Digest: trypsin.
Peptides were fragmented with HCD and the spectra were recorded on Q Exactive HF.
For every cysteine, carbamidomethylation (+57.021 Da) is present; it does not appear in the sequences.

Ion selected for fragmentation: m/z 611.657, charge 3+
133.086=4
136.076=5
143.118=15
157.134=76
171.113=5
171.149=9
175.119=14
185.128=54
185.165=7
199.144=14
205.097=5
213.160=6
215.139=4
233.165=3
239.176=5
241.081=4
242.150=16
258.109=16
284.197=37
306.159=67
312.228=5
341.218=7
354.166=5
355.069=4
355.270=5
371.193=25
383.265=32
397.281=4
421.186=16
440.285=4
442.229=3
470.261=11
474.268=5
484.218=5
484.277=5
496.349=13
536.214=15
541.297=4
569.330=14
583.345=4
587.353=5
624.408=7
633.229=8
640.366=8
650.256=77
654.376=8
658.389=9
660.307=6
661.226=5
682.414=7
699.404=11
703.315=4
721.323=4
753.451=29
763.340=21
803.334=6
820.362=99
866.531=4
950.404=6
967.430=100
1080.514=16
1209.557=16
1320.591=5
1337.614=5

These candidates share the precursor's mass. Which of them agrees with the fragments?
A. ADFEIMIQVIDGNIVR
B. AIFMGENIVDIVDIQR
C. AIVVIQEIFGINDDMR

The answer is AIVVIQEIFGINDDMR, option C.

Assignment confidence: 99%
Explained peaks:
* 143.12 = internal GI-CO
* 157.13 = a2
* 171.11 = internal GI
* 171.15 = internal VV-CO
* 175.12 = y1
* 185.13 = b2
* 185.17 = internal IV-CO
* 199.14 = internal VV
* 205.10 = internal FG
* 213.16 = internal IV
* 242.15 = internal IQ
* 258.11 = internal QE
* 284.20 = b3
* 306.16 = y2
* 312.23 = internal IVV
* 341.22 = internal VIQ
* 355.27 = a4
* 371.19 = internal IQE
* 383.27 = b4
* 421.19 = y3
* 440.29 = internal VVIQ
* 470.26 = internal VIQE
* 484.22 = y8++
* 484.28 = internal IQEI
* 496.35 = b5
* 536.21 = y4
* 624.41 = b6
* 633.23 = y5-NH3
* 650.26 = y5
* 660.31 = y11-H2O++
* 753.45 = b7
* 763.34 = y6
* 803.33 = y7-NH3
* 820.36 = y7
* 866.53 = b8
* 950.40 = y8-NH3
* 967.43 = y8
* 1080.51 = y9
* 1209.56 = y10
* 1320.59 = y11-NH3
* 1337.61 = y11